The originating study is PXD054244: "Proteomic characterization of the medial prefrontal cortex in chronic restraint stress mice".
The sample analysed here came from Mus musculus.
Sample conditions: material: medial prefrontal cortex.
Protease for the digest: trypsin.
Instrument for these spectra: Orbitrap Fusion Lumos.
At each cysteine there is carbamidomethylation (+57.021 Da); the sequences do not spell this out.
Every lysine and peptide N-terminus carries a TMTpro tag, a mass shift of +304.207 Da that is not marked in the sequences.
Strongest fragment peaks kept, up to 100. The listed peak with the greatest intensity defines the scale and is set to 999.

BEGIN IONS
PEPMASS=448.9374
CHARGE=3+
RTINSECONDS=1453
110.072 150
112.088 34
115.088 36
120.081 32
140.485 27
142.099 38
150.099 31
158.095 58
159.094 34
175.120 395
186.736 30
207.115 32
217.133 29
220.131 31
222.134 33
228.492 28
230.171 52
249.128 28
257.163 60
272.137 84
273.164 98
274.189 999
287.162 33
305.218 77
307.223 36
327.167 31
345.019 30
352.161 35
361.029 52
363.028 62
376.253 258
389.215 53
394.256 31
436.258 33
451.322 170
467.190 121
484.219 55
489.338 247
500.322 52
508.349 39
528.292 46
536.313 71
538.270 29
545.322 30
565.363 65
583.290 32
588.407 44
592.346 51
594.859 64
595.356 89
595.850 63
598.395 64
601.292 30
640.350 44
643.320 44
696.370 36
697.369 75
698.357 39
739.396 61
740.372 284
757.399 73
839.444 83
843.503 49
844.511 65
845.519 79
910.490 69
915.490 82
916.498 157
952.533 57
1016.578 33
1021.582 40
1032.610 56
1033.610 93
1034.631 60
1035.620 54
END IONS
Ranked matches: {"ALVPDRDVR": "almost certain, 99%"}
Molecular formula: C52[13C]7H102N16[15N]2O17 | Calculated mass: 1343.7846 Da | Precursor error: +4.3 ppm | Matched intensity: 52% | Cleavages seen: 7 of 8 | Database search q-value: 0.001 | Protein's organism: Mus musculus | Measured neutral mass: 1343.790 Da | Order not fixed by the main ion series: P4-D5
Interpreted peaks: immonium R-NH3 112.09; y1-NH3 158.10; y1 175.12; y2-NH3 257.16; DR internal 272.14; y4++ 273.16; y2 274.19; intact tag 305.22; b1 376.25; y3 389.22; PDRD internal 484.22; b2 489.34; y4-NH3 528.29; b7++ 536.31; y4 545.32; PDRDV internal 583.29; b3 588.41; y5-NH3 643.32; y6-NH3 740.37; y6 757.40; y7-NH3 839.44; y8-NH3 952.53